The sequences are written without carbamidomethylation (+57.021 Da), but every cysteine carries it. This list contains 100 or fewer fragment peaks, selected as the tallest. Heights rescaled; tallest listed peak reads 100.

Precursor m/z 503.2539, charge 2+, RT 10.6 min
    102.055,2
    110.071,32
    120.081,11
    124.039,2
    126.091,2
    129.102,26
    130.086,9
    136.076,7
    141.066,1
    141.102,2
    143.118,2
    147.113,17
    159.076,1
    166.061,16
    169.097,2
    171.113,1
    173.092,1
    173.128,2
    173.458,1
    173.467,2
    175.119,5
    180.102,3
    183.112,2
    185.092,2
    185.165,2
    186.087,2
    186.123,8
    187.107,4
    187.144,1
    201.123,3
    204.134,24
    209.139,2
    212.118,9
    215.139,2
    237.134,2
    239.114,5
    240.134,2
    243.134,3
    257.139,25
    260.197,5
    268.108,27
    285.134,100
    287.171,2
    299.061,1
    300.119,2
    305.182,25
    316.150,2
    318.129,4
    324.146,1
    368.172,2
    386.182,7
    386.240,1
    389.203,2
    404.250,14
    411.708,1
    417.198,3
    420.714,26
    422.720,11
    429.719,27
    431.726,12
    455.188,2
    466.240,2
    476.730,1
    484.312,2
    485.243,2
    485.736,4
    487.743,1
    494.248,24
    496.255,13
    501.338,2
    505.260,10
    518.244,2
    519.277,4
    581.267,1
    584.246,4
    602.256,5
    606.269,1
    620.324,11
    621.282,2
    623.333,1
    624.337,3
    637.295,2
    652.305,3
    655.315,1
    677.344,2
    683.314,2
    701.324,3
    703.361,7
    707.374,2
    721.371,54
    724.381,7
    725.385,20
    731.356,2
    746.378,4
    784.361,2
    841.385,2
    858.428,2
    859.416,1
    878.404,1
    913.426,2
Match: FHTTDVTGK
Chance of being right: 99%
Lower-ranked matches: nothing close
Elemental formula: C44H68N12O15; Calculated mass: 1004.4927 Da; Mass error: +0.5 ppm; Explained intensity: 69%; Order not fixed by the main ion series: none
Assignments: [(110.071, "imm. H"), (120.081, "imm. F"), (129.102, "y1-H2O"), (130.086, "y1-NH3"), (141.066, "int(TG-H2O)"), (147.113, "y1"), (159.076, "int(TG)"), (173.128, "int(VT-CO)"), (183.112, "int(VT-H2O)"), (186.123, "y2-H2O"), (187.107, "y2-NH3"), (201.123, "int(VT)"), (204.134, "y2"), (239.114, "int(HT)"), (257.139, "a2"), (285.134, "b2"), (287.171, "y3-H2O"), (300.119, "int(TTD-H2O)"), (305.182, "y3"), (316.150, "int(TDV)"), (318.129, "int(TTD)"), (368.172, "b3-H2O"), (386.182, "b3"), (386.240, "y4-H2O"), (404.250, "y4"), (417.198, "int(TTDV)"), (420.714, "y8-H2O(2+)"), (429.719, "y8(2+)"), (455.188, "int(HTTD)"), (494.248, "precursor-H2O(2+)"), (519.277, "y5"), (584.246, "b5-H2O"), (602.256, "b5"), (620.324, "y6"), (683.314, "b6-H2O"), (701.324, "b6"), (703.361, "y7-H2O"), (721.371, "y7"), (784.361, "b7-H2O"), (841.385, "b8-H2O"), (858.428, "y8")]

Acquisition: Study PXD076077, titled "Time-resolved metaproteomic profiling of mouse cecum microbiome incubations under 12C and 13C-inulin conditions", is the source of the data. Peptides were produced with trypsin as the protease. Peptides were fragmented with HCD and the spectra were recorded on Orbitrap Fusion.